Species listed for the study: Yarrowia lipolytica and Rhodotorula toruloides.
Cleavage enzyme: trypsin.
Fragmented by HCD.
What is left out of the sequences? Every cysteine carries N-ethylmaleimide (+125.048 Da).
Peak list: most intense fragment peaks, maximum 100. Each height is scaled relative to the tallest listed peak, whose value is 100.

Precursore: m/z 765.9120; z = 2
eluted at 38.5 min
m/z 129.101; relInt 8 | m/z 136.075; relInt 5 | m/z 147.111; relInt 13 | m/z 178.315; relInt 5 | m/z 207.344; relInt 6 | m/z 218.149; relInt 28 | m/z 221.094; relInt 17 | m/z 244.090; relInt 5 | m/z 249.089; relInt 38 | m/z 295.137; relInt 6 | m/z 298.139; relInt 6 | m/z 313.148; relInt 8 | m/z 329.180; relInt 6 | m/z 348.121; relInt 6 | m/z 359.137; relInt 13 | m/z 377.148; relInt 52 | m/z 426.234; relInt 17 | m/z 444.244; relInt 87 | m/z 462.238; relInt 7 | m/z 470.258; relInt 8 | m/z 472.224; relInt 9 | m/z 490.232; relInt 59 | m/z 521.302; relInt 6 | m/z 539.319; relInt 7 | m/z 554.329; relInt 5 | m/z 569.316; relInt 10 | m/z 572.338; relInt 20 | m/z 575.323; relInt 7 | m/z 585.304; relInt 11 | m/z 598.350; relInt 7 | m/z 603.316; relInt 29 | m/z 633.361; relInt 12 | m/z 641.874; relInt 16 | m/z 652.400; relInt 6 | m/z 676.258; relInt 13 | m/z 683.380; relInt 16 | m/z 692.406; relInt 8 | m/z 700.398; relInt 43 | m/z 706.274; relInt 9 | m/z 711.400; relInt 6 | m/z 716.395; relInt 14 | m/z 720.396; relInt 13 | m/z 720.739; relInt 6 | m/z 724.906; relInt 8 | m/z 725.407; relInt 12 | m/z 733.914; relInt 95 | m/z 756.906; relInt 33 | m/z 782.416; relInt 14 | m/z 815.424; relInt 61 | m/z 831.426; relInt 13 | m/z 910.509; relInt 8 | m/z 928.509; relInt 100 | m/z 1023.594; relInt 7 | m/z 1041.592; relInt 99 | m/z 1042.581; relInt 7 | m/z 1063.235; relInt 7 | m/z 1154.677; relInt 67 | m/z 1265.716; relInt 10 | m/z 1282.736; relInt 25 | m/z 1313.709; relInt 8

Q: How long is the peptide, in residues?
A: Length: 13 residues.

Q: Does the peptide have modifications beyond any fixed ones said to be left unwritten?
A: Yes. To report: oxidation on M1.

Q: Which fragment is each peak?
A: 147.111 = y1+ | 218.149 = y2+ | 444.244 = y4+ | 572.338 = y5+ | 700.398 = y6+ | 815.424 = y7+ | 928.509 = y8+ | 1041.592 = y9+ | 521.302 = y9++ | 1154.677 = y10+ | 1282.736 = y11+ | 641.874 = y11++ | 249.089 = b2+ | 377.148 = b3+ | 490.232 = b4+ | 603.316 = b5+ | 716.395 = b6+ | 831.426 = b7+ | 129.101 = y1-H2O+ | 329.180 = y3-H2O+ | 426.234 = y4-H2O+ | 554.329 = y5-H2O+ | 1265.716 = y11-NH3+ | 633.361 = y11-NH3++ | 313.148 = b3-CH4SO+ | 359.137 = b3-H2O+ | 472.224 = b4-H2O+ | 539.319 = b5-CH4SO+ | 585.304 = b5-H2O+ | 652.400 = b6-CH4SO+ | 221.094 = a2+ | 462.238 = a4+ | 575.323 = a5+ | 733.914 = parent-CH4SO++ | 756.906 = parent-H2O++ | 244.090 = int DQ | 298.139 = int PEA | 470.258 = int LLDQ

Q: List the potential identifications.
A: M(+15.99)TQLLLDQKPEAK
P(correct): 0.99
Runners-up: none